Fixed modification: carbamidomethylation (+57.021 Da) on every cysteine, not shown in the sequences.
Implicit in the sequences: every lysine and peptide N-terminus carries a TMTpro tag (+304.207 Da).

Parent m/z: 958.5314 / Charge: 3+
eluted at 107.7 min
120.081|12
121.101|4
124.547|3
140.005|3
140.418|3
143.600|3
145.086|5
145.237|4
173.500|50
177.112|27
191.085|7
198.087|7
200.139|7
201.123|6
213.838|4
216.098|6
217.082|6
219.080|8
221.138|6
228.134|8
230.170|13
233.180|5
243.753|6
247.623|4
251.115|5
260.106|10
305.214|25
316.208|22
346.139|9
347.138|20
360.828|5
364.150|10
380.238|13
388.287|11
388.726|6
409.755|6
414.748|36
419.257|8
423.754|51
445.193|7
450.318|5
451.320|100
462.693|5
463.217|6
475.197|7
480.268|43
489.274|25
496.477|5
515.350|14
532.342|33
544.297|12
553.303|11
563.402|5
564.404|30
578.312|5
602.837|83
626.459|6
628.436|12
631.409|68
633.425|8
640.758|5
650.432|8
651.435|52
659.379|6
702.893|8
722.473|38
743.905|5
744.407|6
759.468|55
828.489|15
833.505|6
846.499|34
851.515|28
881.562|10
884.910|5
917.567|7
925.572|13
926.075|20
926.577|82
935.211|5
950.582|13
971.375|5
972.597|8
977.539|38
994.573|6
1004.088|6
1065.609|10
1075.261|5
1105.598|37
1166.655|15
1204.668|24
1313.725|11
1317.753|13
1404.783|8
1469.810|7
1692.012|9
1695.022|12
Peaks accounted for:
* 451.320 = y1
* 564.404 = y2
* 651.435 = y3
* 722.473 = y4
* 851.515 = y5
* 950.582 = y6
* 1065.609 = y7
* 1166.655 = y8
* 1313.725 = y9
* 1469.810 = y11
* 419.257 = b1
* 532.342 = b2
* 631.409 = b3
* 759.468 = b4
* 846.499 = b5
* 977.539 = b6
* 1105.598 = b7
* 1204.668 = b8
* 1317.753 = b9
* 1404.783 = b10
* 633.425 = y3-H2O
* 833.505 = y5-H2O
* 828.489 = b5-H2O
* 191.085 = int. SM-CO
* 198.087 = int. QS-H2O
* 200.139 = int. VQ-CO
* 201.123 = int. LS
* 216.098 = int. QS
* 217.082 = int. TD
* 219.080 = int. SM
* 228.134 = int. VQ
* 260.106 = int. MQ
* 346.139 = int. FTD-H2O
* 347.138 = int. QSM
* 364.150 = int. FTD
* 445.193 = int. TDVE
* 463.217 = int. VFTD
* 475.197 = int. QSMQ
* 120.081 = immonium F
* 305.214 = tag ion
ID: NLVQSMQVLSGVFTDVEASLK - 99%
Mods: only the fixed ones | Elemental formula: C115[13C]14H215N27[15N]4O39S | Calculated monoisotopic mass: 2872.5865 Da | Precursor mass error: -4.9 ppm | Share of listed intensity explained: 52% | Protein's organism: Rattus norvegicus | Precursor neutral mass: 2872.572 Da | Residues whose order the peaks leave open: G11-V12

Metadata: Source organism: Rattus norvegicus. The sample: material: whole brain. Digestion protease: trypsin. Tandem mass spectra were obtained on Orbitrap Fusion by means of HCD fragmentation.